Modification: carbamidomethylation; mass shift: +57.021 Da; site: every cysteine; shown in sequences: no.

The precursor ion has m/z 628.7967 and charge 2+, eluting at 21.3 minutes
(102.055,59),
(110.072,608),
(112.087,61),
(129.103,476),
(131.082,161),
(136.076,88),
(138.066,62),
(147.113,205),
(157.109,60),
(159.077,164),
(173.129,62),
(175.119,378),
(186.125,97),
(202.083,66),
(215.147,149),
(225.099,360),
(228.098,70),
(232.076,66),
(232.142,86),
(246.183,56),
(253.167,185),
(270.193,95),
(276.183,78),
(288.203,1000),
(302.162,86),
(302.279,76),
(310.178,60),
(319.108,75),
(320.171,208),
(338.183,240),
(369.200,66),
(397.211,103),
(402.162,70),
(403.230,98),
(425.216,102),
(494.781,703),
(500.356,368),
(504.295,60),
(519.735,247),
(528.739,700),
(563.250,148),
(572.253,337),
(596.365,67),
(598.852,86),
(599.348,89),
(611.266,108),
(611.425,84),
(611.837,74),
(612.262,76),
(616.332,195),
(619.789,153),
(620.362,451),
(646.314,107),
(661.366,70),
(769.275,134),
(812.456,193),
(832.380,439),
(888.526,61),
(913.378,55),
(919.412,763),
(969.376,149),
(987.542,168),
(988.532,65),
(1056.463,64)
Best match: LSHSGEQDDLR
Est. probability: 99%
Elemental formula: C50H81N17O21; Calculated monoisotopic mass: 1255.5793 Da; Explained intensity: 53%; Cleavages seen: 8 of 10; Source protein: Uncharacterized protein (Esi_0046_0075, D7G1W5)
Annotation:
(102.055,59) (immonium E),
(110.072,608) (immonium H),
(112.087,61) (immonium R-NH3),
(129.103,476) (unknown),
(131.082,161) (unknown),
(136.076,88) (unknown),
(138.066,62) (unknown),
(147.113,205) (unknown),
(157.109,60) (y1-H2O),
(159.077,164) (unknown),
(173.129,62) (a2),
(175.119,378) (y1),
(186.125,97) (unknown),
(202.083,66) (unknown),
(215.147,149) (unknown),
(225.099,360) (int. SH),
(228.098,70) (unknown),
(232.076,66) (unknown),
(232.142,86) (unknown),
(246.183,56) (unknown),
(253.167,185) (unknown),
(270.193,95) (y2-H2O),
(276.183,78) (unknown),
(288.203,1000) (y2),
(302.162,86) (unknown),
(302.279,76) (unknown),
(310.178,60) (unknown),
(319.108,75) (unknown),
(320.171,208) (b3-H2O),
(338.183,240) (b3),
(369.200,66) (unknown),
(397.211,103) (unknown),
(402.162,70) (int. SGEQ),
(403.230,98) (y3),
(425.216,102) (b4),
(494.781,703) (unknown),
(500.356,368) (unknown),
(504.295,60) (unknown),
(519.735,247) (y9-H2O^2),
(528.739,700) (y9^2),
(563.250,148) (y10-H2O^2),
(572.253,337) (y10^2),
(596.365,67) (unknown),
(598.852,86) (unknown),
(599.348,89) (unknown),
(611.266,108) (unknown),
(611.425,84) (unknown),
(611.837,74) (unknown),
(612.262,76) (unknown),
(616.332,195) (unknown),
(619.789,153) (precursor-H2O^2),
(620.362,451) (unknown),
(646.314,107) (y5),
(661.366,70) (unknown),
(769.275,134) (unknown),
(812.456,193) (unknown),
(832.380,439) (y7),
(888.526,61) (unknown),
(913.378,55) (unknown),
(919.412,763) (y8),
(969.376,149) (unknown),
(987.542,168) (unknown),
(988.532,65) (unknown),
(1056.463,64) (y9)

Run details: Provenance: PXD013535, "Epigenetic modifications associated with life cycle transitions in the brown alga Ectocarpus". Species of origin: Ectocarpus siliculosus. Recorded for this sample: strain: Ec32; material: histones from isolated nuclei; extract: acid-extracted histones, SDS-PAGE gel band, protease digest. Proteolysis was carried out with trypsin. Acquired on Q Exactive HF-X with HCD.